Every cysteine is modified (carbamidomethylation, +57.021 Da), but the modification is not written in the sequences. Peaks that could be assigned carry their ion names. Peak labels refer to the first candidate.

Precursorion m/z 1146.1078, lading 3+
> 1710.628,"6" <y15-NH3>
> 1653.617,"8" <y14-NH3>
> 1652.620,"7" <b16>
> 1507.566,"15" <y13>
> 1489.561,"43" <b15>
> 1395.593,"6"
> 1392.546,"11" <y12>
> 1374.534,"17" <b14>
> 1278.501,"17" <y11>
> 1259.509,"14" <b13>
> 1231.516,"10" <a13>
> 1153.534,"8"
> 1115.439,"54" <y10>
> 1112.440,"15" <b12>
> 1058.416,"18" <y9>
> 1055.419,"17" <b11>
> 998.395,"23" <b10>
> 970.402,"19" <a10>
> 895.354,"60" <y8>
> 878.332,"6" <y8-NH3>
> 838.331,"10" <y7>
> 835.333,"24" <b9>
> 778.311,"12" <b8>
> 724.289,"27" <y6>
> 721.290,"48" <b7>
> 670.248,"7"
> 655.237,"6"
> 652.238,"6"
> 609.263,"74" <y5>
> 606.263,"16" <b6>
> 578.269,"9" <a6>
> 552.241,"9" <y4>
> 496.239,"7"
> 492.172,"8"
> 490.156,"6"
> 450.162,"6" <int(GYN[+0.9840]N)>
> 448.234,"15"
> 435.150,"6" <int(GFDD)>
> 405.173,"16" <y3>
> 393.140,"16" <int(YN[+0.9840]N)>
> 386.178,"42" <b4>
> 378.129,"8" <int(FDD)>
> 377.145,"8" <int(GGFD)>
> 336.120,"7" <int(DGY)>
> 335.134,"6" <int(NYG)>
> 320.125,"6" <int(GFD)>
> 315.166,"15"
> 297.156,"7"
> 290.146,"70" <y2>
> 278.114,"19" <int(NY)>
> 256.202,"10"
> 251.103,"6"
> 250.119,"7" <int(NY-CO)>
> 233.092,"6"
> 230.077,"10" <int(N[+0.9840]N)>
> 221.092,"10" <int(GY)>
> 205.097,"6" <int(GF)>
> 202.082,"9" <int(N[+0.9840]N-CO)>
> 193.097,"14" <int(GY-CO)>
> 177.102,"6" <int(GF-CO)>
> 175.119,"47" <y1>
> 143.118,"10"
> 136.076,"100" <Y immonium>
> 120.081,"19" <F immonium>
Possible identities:
1) RGGDGYDGGYGGFDDYGGYN[+0.9840]NYGYGNDGFDDR	probable
2) RGGDGYDGGYGGFDDYGGYNN[+0.9840]YGYGNDGFDDR	unlikely
3) RGGDGYDGGYGGFDDYGGYNNYGYGNDGFDDR with an M+1 precursor	unlikely
Elemental formula: C148H186N40O57
Calculated monoisotopic mass: 3435.2885 Da
Precursor error: +3.8 ppm
Intensity explained: 89%
Protein's organism: Homo sapiens
Measured neutral mass: 3435.302 Da

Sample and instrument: Species: Homo sapiens. The protein sample was treated with trypsin for digestion. Fragmentation mode: HCD.